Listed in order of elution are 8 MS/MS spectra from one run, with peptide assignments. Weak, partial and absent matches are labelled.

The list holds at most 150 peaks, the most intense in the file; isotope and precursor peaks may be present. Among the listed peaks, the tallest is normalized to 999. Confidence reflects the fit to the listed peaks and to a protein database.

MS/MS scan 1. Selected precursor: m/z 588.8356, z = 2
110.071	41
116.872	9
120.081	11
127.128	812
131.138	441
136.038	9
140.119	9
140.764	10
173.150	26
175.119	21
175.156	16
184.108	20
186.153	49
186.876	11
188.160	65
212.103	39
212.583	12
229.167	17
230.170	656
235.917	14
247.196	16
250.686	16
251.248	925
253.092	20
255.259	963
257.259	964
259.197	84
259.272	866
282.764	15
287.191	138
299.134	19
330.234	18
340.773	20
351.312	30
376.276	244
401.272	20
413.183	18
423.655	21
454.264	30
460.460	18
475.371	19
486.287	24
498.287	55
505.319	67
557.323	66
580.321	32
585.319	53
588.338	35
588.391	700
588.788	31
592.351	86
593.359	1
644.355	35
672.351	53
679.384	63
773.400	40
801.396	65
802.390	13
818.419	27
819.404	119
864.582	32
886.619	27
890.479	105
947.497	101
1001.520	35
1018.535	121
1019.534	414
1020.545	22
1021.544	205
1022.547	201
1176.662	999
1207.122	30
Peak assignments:
  376.276 y1 +K(tmt)
  505.319 y2 +E
  592.351 y3 +S
  679.384 y4 +S
  890.479 y6 +PN
  287.191 b1 +(tmt)-G
  498.287 b3 +PN
  585.319 b4 +S
  672.351 b5 +S
  801.396 b6 +E
  259.197 a1
  557.323 a4
  644.355 a5
  773.400 a6
  580.321 p-NH3^2
  1176.662 p
  230.170 cleaved tag
  127.128 reporter
  131.138 reporter
  593.359 y3 M+1
Possible sequences: {"(tmt)-GPNSSEK(tmt)": "highly likely, 90%"}
Molecular formula: C44[13C]8H87N11[15N]2O17
Organism: Pisum sativum
Measured neutral mass: 1175.657 Da
Residues whose order the peaks leave open: P2-N3

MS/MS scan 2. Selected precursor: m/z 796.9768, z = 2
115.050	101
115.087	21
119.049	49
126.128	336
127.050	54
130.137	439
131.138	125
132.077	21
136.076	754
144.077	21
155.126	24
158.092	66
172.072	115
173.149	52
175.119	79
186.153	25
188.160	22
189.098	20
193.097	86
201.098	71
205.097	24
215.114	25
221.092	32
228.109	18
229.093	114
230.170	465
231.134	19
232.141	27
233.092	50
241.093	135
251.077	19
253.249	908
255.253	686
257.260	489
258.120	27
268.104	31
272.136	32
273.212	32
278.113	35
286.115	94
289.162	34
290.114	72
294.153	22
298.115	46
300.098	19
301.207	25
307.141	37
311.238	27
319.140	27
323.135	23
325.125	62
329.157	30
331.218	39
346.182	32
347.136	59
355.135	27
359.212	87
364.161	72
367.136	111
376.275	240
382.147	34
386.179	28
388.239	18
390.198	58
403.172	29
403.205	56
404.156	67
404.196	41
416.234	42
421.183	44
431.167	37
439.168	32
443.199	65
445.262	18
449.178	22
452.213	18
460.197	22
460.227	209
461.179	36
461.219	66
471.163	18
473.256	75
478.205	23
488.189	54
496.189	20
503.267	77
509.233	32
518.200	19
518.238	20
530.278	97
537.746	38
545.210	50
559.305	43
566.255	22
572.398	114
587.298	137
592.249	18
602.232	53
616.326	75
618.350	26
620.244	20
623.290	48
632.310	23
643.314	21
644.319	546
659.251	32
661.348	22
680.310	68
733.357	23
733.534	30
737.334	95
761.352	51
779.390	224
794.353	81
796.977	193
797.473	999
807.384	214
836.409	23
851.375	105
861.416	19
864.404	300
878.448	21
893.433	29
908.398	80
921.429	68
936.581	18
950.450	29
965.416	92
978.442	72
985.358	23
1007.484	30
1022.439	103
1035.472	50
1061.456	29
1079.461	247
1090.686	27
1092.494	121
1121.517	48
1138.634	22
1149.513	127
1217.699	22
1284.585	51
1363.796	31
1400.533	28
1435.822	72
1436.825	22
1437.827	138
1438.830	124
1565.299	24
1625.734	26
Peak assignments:
  376.275 y1 +K(tmt)
  733.534 y2 +K(tmt)
  1090.686 y5 +EEV
  301.207 b1 +(tmt)-A
  388.239 b2 +S
  503.267 b3 +D
  632.310 b4 +E
  761.352 b5 +E
  273.212 a1
  733.357 a5
  796.977 p^2
  230.170 cleaved tag
  126.128 reporter
  130.137 reporter
  131.138 reporter
Possible sequences: {"(tmt)-ASDEEVK(tmt)K(tmt)": "highly likely, 90%"}
Molecular formula: C61[13C]12H124N13[15N]3O22
Organism: Pisum sativum
Measured neutral mass: 1591.939 Da
Residues whose order the peaks leave open: none

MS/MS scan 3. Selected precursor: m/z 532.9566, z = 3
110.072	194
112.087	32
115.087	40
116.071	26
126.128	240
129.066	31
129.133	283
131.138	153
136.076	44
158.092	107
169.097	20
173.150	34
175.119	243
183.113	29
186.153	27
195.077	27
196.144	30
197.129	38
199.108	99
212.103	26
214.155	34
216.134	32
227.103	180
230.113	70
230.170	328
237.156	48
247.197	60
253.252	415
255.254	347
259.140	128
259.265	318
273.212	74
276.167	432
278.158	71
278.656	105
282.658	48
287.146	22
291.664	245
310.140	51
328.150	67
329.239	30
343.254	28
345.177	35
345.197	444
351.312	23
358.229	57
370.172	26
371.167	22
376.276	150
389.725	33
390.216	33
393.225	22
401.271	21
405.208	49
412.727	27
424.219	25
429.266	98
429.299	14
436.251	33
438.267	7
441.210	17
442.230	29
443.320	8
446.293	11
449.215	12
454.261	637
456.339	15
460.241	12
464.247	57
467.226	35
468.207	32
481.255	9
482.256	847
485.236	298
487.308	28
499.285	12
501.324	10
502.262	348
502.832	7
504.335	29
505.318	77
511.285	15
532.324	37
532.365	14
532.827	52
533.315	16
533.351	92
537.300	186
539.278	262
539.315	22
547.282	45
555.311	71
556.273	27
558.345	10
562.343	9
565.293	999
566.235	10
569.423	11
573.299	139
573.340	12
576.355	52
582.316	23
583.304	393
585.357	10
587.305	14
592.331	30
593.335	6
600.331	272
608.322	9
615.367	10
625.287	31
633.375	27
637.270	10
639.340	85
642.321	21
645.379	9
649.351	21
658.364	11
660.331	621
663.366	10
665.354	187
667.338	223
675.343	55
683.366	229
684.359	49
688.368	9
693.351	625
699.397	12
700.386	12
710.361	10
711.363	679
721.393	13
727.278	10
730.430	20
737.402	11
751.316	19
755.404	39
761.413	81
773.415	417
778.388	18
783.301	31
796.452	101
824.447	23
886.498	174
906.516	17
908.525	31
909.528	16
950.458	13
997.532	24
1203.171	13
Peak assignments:
  175.119 y1 +R
  276.167 y2 +T
  405.208 y3 +E
  502.262 y4 +P
  573.299 y5 +A
  660.331 y6 +S
  773.415 y7 +L
  886.498 y8 +I
  345.197 b1 +(tmt)-D
  482.256 b2 +H
  583.304 b3 +T
  711.363 b4 +Q
  824.447 b5 +I
  412.727 b5^2
  158.092 y1-NH3
  259.140 y2-NH3
  485.236 y4-NH3
  556.273 y5-NH3
  642.321 y6-H2O
  755.404 y7-H2O
  997.532 y9-NH3
  464.247 b2-H2O
  565.293 b3-H2O
  693.351 b4-H2O
  454.261 a2
  555.311 a3
  683.366 a4
  796.452 a5
  169.097 internal AP
  199.108 internal PE-CO
  212.103 internal TQ-H2O
  227.103 internal PE
  230.113 internal TQ
  310.140 internal PET-H2O
  328.150 internal PET
  110.072 imm H
  112.087 imm R-NH3
  230.170 cleaved tag
  126.128 reporter
  129.133 reporter
  131.138 reporter
Possible sequences: {"(tmt)-DHTQILSAPETR": "almost certain, 99%"}
Molecular formula: C65[13C]4H114N19[15N]O23
Organism: Pisum sativum
Measured neutral mass: 1595.848 Da
Residues whose order the peaks leave open: none

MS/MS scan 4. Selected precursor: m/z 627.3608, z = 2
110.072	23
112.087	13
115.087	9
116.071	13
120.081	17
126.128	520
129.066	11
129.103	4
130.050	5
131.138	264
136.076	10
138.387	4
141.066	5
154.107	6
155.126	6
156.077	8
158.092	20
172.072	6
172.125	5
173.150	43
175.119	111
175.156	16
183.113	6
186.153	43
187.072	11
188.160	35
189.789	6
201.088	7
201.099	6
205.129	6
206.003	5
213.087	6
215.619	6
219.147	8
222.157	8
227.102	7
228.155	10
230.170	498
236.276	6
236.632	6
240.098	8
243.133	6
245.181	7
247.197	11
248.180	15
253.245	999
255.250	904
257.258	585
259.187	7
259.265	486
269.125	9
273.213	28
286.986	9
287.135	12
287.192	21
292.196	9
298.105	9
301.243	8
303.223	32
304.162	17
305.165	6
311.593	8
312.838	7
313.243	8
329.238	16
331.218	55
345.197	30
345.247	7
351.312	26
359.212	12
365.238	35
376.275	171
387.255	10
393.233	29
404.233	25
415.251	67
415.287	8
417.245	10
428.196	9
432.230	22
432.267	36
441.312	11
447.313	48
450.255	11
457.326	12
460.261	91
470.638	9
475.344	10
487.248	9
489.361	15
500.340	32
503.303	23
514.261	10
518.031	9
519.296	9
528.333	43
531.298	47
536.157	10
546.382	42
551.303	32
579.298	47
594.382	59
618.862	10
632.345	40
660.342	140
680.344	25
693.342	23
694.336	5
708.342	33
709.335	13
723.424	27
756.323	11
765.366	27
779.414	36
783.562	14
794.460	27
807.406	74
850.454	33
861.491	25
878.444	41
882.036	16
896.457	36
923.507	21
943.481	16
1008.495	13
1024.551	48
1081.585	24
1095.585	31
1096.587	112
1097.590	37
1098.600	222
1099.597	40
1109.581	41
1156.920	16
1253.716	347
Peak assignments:
  376.275 y1 +K(tmt)
  447.313 y2 +A
  594.382 y3 +F
  723.424 y4 +E
  794.460 y5 +A
  923.507 y6 +E
  331.218 b1 +(tmt)-T
  460.261 b2 +E
  531.298 b3 +A
  660.342 b4 +E
  807.406 b5 +F
  878.444 b6 +A
  303.223 a1
  432.267 a2
  503.303 a3
  632.345 a4
  779.414 a5
  850.454 a6
  1253.716 p
  120.081 imm F
  230.170 cleaved tag
  126.128 reporter
  131.138 reporter
Possible sequences: {"(tmt)-TEAEFAK(tmt)": "highly likely, 90%"}
Molecular formula: C51[13C]8H94N10[15N]2O17
Measured neutral mass: 1252.707 Da
Residues whose order the peaks leave open: none

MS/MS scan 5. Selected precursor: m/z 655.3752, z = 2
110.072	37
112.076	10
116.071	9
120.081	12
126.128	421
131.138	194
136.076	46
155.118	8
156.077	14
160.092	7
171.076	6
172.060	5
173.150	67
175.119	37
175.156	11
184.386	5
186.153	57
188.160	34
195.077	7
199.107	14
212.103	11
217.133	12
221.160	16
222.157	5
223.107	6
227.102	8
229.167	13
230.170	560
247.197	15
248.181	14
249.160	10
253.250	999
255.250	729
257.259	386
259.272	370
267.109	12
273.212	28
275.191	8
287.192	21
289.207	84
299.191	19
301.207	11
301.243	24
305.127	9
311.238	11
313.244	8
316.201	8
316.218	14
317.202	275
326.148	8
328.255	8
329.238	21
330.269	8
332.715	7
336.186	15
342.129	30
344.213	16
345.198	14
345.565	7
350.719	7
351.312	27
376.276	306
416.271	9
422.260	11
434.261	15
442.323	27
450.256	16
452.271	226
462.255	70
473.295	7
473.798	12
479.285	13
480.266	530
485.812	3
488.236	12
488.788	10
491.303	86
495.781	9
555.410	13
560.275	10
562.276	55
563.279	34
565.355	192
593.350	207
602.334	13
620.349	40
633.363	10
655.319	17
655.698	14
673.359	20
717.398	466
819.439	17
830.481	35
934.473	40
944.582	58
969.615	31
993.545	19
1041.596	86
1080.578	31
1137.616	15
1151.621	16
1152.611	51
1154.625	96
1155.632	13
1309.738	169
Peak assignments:
  376.276 y1 +K(tmt)
  491.303 y2 +D
  620.349 y3 +E
  717.398 y4 +P
  830.481 y5 +I
  993.545 y6 +Y
  317.202 b1 +(tmt)-S
  480.266 b2 +Y
  593.350 b3 +I
  819.439 b5 +PE
  934.473 b6 +D
  473.295 y2-H2O
  602.334 y3-H2O
  462.255 b2-H2O
  289.207 a1
  452.271 a2
  565.355 a3
  1309.738 p
  342.129 internal PED
  136.076 imm Y
  230.170 cleaved tag
  126.128 reporter
  131.138 reporter
Possible sequences: {"(tmt)-SYIPEDK(tmt)": "almost certain, 99%"}
Molecular formula: C54[13C]8H98N10[15N]2O18
Organism: Pisum sativum
Measured neutral mass: 1308.736 Da
Residues whose order the peaks leave open: none

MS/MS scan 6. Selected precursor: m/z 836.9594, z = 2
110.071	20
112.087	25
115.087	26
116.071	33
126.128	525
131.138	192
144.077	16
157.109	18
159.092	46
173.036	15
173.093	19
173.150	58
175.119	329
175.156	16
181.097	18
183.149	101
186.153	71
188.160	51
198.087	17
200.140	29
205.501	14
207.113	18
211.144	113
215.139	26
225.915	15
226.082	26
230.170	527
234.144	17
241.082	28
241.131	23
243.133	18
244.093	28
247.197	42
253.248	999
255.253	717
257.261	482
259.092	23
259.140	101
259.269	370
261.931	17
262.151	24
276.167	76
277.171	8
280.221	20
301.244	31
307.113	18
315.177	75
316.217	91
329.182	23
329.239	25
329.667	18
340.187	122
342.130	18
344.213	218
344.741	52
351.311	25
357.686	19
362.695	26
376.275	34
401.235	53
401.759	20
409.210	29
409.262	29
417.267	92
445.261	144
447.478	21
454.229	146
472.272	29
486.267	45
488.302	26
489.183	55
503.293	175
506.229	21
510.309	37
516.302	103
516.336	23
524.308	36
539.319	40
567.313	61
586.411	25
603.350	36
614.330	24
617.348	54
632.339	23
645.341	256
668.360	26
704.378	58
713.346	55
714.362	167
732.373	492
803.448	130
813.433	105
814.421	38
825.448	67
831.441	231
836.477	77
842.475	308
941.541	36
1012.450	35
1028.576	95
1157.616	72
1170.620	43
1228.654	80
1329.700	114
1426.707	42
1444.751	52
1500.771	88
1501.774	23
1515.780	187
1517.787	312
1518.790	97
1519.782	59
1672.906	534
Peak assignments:
  175.119 y1 +R
  276.167 y2 +T
  503.293 y4 +NI
  632.339 y5 +E
  842.475 y7 +PL
  941.541 y8 +V
  1028.576 y9 +S
  1157.616 y10 +E
  1228.654 y11 +A
  1329.700 y12 +T
  344.213 b1 +(tmt)-N
  445.261 b2 +T
  516.302 b3 +A
  645.341 b4 +E
  732.373 b5 +S
  831.441 b6 +V
  1170.620 b9 +PLE
  157.109 y1-H2O
  259.140 y2-NH3
  486.267 y4-NH3
  614.330 y5-H2O
  825.448 y7-NH3
  714.362 b5-H2O
  813.433 b6-H2O
  814.421 b6-NH3
  316.217 a1
  417.267 a2
  488.302 a3
  617.348 a4
  704.378 a5
  803.448 a6
  1672.906 p
  329.182 internal NIT
  340.187 internal PLE
  454.229 internal PLEN
  567.313 internal PLENI
  668.360 internal PLENIT
  112.087 imm R-NH3
  230.170 cleaved tag
  126.128 reporter
  131.138 reporter
  277.171 y2 M+1
Possible sequences: {"(tmt)-NTAESVPLENITR": "almost certain, 99%"}
Molecular formula: C68[13C]4H122N19[15N]O25
Organism: Pisum sativum
Measured neutral mass: 1671.904 Da
Residues whose order the peaks leave open: P7-L8, N10-I11

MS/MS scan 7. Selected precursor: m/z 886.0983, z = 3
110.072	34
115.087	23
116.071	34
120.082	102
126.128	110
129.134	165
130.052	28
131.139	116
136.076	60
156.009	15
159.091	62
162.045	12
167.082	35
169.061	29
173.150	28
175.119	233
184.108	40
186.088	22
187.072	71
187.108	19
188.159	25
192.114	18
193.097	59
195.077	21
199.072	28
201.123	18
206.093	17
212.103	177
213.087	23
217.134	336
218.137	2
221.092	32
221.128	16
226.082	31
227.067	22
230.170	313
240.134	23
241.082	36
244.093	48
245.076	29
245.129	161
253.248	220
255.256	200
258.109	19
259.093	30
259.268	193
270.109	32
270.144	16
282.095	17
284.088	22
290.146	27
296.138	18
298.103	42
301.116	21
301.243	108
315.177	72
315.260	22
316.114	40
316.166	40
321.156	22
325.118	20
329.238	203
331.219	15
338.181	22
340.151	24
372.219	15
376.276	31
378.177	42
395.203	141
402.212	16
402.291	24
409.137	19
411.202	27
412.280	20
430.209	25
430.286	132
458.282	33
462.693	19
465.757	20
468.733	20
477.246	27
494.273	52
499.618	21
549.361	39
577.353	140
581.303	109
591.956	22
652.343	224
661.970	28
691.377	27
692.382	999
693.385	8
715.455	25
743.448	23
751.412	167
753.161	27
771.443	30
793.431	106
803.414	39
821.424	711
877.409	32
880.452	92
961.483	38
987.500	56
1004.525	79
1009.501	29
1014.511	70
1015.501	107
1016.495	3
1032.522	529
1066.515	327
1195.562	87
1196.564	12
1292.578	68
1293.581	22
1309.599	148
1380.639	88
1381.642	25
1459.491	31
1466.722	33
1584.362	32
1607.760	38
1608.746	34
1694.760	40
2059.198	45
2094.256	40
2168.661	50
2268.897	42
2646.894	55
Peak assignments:
  175.119 y1 +R
  338.181 y2 +Y
  395.203 y3 +G
  494.273 y4 +V
  581.303 y5 +S
  652.343 y6 +A
  751.412 y7 +V
  880.452 y8 +E
  1009.501 y9 +E
  1066.515 y10 +G
  1195.562 y11 +E
  1309.599 y12 +N
  1380.639 y13 +A
  329.238 b1 +(tmt)-V
  430.286 b2 +T
  577.353 b3 +F
  692.382 b4 +D
  821.424 b5 +E
  1032.522 b7 +PN
  321.156 y2-NH3
  378.177 y3-NH3
  477.246 y4-NH3
  1292.578 y12-NH3
  412.280 b2-H2O
  803.414 b5-H2O
  1014.511 b7-H2O
  1015.501 b7-NH3
  301.243 a1
  402.291 a2
  549.361 a3
  793.431 a5
  1004.525 a7
  169.061 internal EG-H2O
  184.108 internal PN-CO
  186.088 internal AN
  187.072 internal EG
  187.108 internal SV
  193.097 internal GY-CO
  212.103 internal PN
  217.134 internal PF-CO
  221.092 internal GY
  226.082 internal NE-H2O
  227.067 internal DE-H2O
  241.082 internal EE-H2O
  244.093 internal NE
  245.076 internal DE
  245.129 internal PF
  259.093 internal EE
  298.103 internal EGE-H2O
  301.116 internal NEG
  316.114 internal EGE
  316.166 internal PFA
  430.209 internal NPFA
  120.082 imm F
  136.076 imm Y
  230.170 cleaved tag
  126.128 reporter
  129.134 reporter
  131.139 reporter
  218.137 internal PF-CO M+1
  693.385 b4 M+1
  1196.564 y11 M+1
  1293.581 y12-NH3 M+1
  1381.642 y13 M+1
Possible sequences: {"(tmt)-VTFDEPNPFANEGEEVASVGYR": "almost certain, 99%"}
Molecular formula: C115[13C]4H175N28[15N]O40
Organism: Pisum sativum
Measured neutral mass: 2655.273 Da
Residues whose order the peaks leave open: P6-N7, P8-F9

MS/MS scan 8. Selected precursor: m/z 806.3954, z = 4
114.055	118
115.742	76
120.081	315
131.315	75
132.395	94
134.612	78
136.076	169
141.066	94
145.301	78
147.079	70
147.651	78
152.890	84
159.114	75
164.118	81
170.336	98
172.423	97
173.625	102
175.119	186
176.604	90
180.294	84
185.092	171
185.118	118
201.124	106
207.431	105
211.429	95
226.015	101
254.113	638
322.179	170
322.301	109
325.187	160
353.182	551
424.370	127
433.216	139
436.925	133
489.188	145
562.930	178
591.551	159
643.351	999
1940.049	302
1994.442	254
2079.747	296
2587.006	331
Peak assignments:
  175.119 y1 +R
  433.216 y4 +GNS
  643.351 y6 +PL
  322.179 y6^2
  114.055 b1 +(ac)-A
  185.092 b2 +A
  254.113 b3-H2O
  353.182 b4-H2O
  201.124 internal TV
  120.081 imm F
Possible sequences: {"(ac)-AASVFTVSQDGTGDFQTVQEAIDAVPLGNSR": "about even, 60%", "other": "about even, 40%"}
Measured neutral mass: 3221.552 Da

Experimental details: Derived from Lathyrus oleraceus subsp. oleraceus. The sample: material: seed protein isolate. The proteins underwent trypsin digestion. Spectra were acquired on Q Exactive.